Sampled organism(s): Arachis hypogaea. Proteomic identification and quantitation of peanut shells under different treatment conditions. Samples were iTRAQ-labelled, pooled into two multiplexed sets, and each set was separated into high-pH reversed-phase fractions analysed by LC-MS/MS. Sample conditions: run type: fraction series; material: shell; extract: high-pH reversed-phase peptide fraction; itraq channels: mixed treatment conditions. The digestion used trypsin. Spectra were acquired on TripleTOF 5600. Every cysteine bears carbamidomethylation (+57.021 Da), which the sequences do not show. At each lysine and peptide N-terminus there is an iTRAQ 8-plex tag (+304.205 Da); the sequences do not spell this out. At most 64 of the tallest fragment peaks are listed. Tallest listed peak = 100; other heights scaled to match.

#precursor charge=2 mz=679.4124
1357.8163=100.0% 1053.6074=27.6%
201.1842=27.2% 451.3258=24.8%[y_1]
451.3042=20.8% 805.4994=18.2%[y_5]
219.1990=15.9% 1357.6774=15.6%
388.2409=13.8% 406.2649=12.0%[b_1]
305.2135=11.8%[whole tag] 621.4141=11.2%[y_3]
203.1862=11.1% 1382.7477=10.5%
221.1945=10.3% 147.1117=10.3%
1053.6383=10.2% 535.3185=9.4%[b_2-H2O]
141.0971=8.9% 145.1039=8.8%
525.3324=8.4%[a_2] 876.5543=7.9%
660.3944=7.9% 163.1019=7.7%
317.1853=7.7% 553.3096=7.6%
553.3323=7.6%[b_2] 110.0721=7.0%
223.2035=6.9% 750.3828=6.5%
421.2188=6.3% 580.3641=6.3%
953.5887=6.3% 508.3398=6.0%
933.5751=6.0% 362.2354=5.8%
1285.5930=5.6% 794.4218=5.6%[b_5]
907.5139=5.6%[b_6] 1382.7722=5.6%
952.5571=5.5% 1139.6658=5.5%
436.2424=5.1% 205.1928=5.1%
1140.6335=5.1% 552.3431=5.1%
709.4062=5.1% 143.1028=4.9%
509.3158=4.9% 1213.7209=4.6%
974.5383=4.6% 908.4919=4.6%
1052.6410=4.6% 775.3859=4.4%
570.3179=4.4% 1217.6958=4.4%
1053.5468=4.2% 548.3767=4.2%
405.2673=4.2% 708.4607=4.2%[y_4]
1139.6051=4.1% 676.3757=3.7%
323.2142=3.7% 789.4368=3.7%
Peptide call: TFPSGIK
Match confidence: 98%
Modified residues: only the fixed ones; Formula: C49[13C]14H104N14[15N]2O16; Calculated monoisotopic mass: 1356.8227 Da; Precursor mass error: -9.1 ppm; Intensity explained: 19%; Cleavages seen: 6 of 6; Neutral mass: 1356.810 Da; Residues whose order the peaks leave open: none